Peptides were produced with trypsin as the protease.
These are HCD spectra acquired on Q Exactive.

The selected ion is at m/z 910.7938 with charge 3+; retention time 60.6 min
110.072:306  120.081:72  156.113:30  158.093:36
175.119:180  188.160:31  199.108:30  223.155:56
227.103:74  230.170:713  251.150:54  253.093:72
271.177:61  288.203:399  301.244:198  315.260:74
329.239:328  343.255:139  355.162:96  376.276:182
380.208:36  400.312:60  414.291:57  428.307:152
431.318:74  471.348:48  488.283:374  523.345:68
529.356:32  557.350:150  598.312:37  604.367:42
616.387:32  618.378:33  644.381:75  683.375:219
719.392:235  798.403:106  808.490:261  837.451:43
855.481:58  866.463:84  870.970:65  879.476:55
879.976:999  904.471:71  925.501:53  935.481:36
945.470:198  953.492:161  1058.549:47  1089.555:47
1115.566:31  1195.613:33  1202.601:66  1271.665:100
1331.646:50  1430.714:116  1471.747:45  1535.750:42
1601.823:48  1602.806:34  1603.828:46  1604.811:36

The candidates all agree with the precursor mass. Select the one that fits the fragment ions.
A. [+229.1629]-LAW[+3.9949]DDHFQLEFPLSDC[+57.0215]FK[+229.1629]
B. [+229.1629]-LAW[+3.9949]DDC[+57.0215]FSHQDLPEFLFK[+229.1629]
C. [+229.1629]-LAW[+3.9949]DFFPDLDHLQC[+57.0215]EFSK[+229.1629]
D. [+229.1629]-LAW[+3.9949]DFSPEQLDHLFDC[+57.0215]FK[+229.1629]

D
How many b and y ions does each candidate match? 8 for A, 7 for B, 6 for C and 15 for D.

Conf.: 0.90
Matched peaks: y1 = 376.276 | y2 = 523.345 | y3 = 683.375 | y4 = 798.403 | y5 = 945.470 | y6 = 1058.549 | y7 = 1195.613 | y7²⁺ = 598.312 | b1 = 343.255 | b2 = 414.291 | b3 = 604.367 | b4 = 719.392 | b5 = 866.463 | b6 = 953.492 | b11 = 1535.750 | b6-H2O = 935.481 | a1 = 315.260 | a6 = 925.501 | internal PEQ = 355.162 | immonium H = 110.072 | immonium F = 120.081 | intact tag = 230.170